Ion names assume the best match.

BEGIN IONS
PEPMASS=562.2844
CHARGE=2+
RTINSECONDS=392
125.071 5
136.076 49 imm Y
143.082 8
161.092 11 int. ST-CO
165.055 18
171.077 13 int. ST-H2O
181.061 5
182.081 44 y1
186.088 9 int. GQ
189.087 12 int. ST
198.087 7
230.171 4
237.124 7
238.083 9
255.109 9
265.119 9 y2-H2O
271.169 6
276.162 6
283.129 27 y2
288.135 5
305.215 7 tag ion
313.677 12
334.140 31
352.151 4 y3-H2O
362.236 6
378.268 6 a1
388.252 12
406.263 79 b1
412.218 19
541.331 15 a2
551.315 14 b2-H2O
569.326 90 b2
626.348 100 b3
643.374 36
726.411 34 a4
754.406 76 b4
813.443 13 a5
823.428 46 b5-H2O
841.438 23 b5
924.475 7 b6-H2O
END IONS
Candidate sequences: {"[TMTpro]-TYGQSTY": "very strong, 99%"}
Calculated mass: 1122.5518 Da
Precursor mass error: +2.2 ppm
Matched intensity: 77%
Bonds covered: 6 of 6
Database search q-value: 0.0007
Protein match: 26S proteasome regulatory subunit 7 (Psmc2, P46471)
Protein positions: 35-41
Peptide ends: one end was not made by the enzyme
Order not shown by the fragments: none

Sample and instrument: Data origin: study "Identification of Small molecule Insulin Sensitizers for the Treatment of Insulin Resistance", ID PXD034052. The specimen is from Mus musculus. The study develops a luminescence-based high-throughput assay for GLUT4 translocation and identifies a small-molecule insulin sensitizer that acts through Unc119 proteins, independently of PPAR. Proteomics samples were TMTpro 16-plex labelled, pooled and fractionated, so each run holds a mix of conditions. The sample: multiplex: pooled TMTpro-16plex channels of mixed experimental conditions. The peptides result from digestion with trypsin. Tandem mass spectra were obtained on Orbitrap Eclipse by means of HCD fragmentation.